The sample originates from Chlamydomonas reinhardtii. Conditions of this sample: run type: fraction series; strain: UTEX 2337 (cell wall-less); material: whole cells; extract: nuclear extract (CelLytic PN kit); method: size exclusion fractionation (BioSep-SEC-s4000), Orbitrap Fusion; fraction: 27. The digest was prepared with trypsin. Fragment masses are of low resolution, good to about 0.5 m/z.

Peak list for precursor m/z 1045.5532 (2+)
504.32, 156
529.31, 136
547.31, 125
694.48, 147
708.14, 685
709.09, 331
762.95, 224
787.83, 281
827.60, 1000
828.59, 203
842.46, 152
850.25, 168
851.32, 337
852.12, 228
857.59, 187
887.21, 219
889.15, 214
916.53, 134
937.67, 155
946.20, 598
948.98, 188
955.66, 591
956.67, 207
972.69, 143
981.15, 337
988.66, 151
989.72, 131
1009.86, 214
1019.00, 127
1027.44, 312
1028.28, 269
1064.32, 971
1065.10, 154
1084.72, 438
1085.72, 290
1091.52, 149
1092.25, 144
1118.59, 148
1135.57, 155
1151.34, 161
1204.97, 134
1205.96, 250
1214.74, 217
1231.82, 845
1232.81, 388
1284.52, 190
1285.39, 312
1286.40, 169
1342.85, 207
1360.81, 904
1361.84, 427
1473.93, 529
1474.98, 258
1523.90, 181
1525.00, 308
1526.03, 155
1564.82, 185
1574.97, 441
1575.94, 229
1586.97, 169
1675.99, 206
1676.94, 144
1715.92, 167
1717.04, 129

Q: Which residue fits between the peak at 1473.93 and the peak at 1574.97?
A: Measured gap 101.04 versus residue mass 101.05: a match to threonine (T).

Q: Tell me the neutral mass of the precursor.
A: A neutral mass of 2089.092 Da follows from (m/z − 1.00728) × 2.

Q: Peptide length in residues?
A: Residue count: 18.

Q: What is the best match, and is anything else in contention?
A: AQNTTTLEFEKPLLELDK
Match probability: 0.99

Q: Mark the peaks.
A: 504.32 is y4, 827.60 is y7 +PLL, 955.66 is y8 +K, 1084.72 is y9 +E, 1231.82 is y10 +F, 1360.81 is y11 +E, 1473.93 is y12 +L, 1574.97 is y13 +T, 1675.99 is y14 +T, 889.15 is y15(2+) +T, 946.20 is y16(2+) +N, 1135.57 is b10, 1586.97 is b14, 1715.92 is b15 +E, 972.69 is b17(2+) +LD, 937.67 is y8-H2O, 1214.74 is y10-NH3, 842.46 is b8-NH3, 988.66 is b9-H2O, 1118.59 is b10-NH3, 1342.85 is y11-H2O or b12-H2O, 828.59 is y7 isotope, 956.67 is y8 isotope, 1085.72 is y9 isotope, 1232.81 is y10 isotope, 1361.84 is y11 isotope, 1474.98 is y12 isotope, 1575.94 is y13 isotope, 1676.94 is y14 isotope, 1717.04 is b15 isotope

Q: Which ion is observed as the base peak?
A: m/z 827.60 is identified as y7, representing the last 7 residues (PLLELDK), charge 1+.